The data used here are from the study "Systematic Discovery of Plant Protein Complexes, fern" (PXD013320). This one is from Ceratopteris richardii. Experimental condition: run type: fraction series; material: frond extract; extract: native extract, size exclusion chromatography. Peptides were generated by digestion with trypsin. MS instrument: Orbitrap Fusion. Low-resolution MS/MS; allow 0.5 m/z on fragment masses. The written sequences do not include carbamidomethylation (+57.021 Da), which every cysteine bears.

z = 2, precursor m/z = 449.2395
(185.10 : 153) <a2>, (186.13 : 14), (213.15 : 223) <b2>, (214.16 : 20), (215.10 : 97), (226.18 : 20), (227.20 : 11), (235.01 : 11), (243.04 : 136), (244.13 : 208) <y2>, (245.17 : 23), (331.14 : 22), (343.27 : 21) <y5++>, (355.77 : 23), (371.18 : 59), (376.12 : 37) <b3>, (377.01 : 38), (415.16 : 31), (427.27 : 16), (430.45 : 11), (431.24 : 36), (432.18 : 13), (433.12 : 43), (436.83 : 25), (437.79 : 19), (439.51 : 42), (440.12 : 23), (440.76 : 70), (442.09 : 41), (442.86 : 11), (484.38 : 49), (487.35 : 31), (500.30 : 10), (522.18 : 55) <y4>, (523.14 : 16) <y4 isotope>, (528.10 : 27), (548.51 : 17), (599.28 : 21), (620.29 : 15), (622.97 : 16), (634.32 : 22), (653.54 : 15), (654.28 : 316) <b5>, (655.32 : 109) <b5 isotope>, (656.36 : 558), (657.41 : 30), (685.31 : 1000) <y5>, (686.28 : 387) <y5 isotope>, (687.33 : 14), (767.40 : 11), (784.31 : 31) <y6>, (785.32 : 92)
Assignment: IVYYDPK (fairly high)
Modified residues: none
Monoisotopic mass: 896.4644 Da
Matched intensity: 59%
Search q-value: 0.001
Species: Ceratopteris richardii
Observed mass: 896.464 Da
Stretches of unproven order: Y4-D5, P6-K7